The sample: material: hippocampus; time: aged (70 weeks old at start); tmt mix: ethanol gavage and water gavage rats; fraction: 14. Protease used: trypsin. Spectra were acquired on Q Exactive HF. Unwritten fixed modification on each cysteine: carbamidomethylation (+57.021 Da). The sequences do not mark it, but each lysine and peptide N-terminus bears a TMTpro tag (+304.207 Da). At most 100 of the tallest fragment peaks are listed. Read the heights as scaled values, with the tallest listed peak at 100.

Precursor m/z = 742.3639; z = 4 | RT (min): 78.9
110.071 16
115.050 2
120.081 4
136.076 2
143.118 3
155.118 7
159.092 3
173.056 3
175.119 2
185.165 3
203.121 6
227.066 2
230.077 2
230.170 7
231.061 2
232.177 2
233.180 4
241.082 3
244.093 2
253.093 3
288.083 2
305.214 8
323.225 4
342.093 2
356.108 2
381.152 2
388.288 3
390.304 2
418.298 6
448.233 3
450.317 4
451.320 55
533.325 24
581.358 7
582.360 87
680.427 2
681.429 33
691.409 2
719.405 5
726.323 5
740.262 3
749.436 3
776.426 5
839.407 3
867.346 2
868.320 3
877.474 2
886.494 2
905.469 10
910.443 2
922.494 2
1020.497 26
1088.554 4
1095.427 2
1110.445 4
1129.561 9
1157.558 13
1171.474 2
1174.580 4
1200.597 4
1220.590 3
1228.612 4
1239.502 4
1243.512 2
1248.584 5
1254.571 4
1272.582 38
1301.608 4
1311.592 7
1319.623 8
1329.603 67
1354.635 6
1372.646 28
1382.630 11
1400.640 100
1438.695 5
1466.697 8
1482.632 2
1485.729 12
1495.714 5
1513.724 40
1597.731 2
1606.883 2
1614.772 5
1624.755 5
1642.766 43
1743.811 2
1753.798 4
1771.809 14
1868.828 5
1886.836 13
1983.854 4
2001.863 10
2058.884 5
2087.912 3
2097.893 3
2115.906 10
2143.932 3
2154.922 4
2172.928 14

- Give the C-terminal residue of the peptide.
  K, lysine.

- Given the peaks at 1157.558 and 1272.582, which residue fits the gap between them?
  Subtraction gives 115.024, which matches the residue mass of aspartate (D) (115.027).

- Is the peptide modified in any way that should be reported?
  No, none.

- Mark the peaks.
  451.320 -> y1+ +K, 582.360 -> y2+ +M, 681.429 -> y3+ +V, 418.298 -> b1+ +L, 533.325 -> b2+ +D, 719.405 -> b3+ +W, 776.426 -> b4+ +G, 905.469 -> b5+ +E, 1020.497 -> b6+ +D, 1157.558 -> b7+ +H, 1272.582 -> b8+ +D, 1329.603 -> b9+ +G, 1400.640 -> b10+ +A, 1513.724 -> b11+ +L, 1642.766 -> b12+ +E, 1771.809 -> b13+ +E, 1886.836 -> b14+ +D, 2001.863 -> b15+ +D, 2058.884 -> b16+ +G, 2115.906 -> b17+ +G, 2172.928 -> b18+ +G, 1254.571 -> b8-H2O+, 1311.592 -> b9-H2O+, 1382.630 -> b10-H2O+, 1495.714 -> b11-H2O+, 1624.755 -> b12-H2O+, 1753.798 -> b13-H2O+, 1868.828 -> b14-H2O+, 1983.854 -> b15-H2O+, 2097.893 -> b17-H2O+, 2154.922 -> b18-H2O+, 390.304 -> a1+, 691.409 -> a3+, 877.474 -> a5+, 1129.561 -> a7+, 1301.608 -> a9+, 1372.646 -> a10+, 1485.729 -> a11+, 1614.772 -> a12+, 1743.811 -> a13+, 2087.912 -> a17+, 115.050 -> internal GG, 173.056 -> internal DG, 230.077 -> internal DGG, 231.061 -> internal DD, 244.093 -> internal DGA, 253.093 -> internal DH, 288.083 -> internal DDG, 381.152 -> internal HDGA, 110.071 -> immonium H, 159.092 -> immonium W, 305.214 -> cleaved tag

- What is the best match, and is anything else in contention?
  LDWGEDHDGALEEDDGGGLVMK, 99%

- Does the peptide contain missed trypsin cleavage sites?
  There are none.

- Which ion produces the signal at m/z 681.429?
  m/z 681.429: y3+, the last 3 residues (VMK), charge 1+.

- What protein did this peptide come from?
  Dmx-like 2 (Dmxl2, F1M3W5), residues 1977 to 1998.